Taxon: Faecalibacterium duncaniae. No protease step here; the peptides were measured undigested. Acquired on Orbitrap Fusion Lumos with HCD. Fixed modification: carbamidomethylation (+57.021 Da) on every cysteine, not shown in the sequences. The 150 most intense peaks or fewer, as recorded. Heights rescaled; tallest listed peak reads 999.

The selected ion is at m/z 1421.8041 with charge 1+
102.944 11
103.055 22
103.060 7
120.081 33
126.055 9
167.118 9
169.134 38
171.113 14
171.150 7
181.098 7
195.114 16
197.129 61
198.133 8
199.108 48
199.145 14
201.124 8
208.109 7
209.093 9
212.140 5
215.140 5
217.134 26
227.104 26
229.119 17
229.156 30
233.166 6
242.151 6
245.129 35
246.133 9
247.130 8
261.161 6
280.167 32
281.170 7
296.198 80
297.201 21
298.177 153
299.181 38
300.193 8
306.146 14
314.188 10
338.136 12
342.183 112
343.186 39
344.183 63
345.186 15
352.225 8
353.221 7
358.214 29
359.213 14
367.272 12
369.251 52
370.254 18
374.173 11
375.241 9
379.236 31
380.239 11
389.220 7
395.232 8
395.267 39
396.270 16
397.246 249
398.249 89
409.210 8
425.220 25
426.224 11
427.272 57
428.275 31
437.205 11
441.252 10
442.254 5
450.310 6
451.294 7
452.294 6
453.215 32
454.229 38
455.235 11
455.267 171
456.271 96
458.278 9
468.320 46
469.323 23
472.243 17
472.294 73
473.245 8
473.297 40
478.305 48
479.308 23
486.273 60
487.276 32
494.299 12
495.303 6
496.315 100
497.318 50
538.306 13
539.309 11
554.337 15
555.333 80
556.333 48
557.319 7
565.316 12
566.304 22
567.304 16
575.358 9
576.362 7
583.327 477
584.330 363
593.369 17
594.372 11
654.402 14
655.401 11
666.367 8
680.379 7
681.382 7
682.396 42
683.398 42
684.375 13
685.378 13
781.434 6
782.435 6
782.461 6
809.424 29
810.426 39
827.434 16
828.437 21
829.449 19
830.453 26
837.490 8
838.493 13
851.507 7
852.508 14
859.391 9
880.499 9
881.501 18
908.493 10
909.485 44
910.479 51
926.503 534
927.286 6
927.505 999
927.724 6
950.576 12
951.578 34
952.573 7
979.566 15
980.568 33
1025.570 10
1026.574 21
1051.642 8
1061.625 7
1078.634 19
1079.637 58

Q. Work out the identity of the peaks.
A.
ion	m/z
y2+ +EV	247.130
y3+ +P	344.183
y4+ +Q	472.243
y8+	926.503
y9+ +V	1025.570
b2+ +TP	199.108
b3+ +V	298.177
b4+ +V	397.246
b5+ +V	496.315
b6+ +P	593.369
b8+ +PF	837.490
b9+ +L	950.576
b10+ +Q	1078.634
y2-H2O+	229.119
y4-H2O+	454.229
y8-H2O+	908.493
b6-H2O+	575.358
a2+	171.113
a4+	369.251
a5+	468.320
internal PVV	296.198
internal PPF	342.183
internal PFL	358.214
internal FLQ	389.220
internal PVVV	395.267
internal VPPF	441.252
internal PPFL	455.267
internal PFLQ	486.273
internal PPFLQ	583.327
internal PPFLQP	680.379
immonium F	120.081
internal PVV isotope	297.201
b3+ isotope	299.181
internal PPF isotope	343.186
y3+ isotope	345.186
a4+ isotope	370.254
internal PVVV isotope	396.270
b4+ isotope	398.249
internal VPPF isotope	442.254
y4-H2O+ isotope	455.235
internal PPFL isotope	456.271
a5+ isotope	469.323
y4+ isotope	473.245
internal PFLQ isotope	487.276
b5+ isotope	497.318
internal PPFLQ isotope	584.330
b6+ isotope	594.372

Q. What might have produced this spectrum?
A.
1) TPVVVPPFLQPEV	99%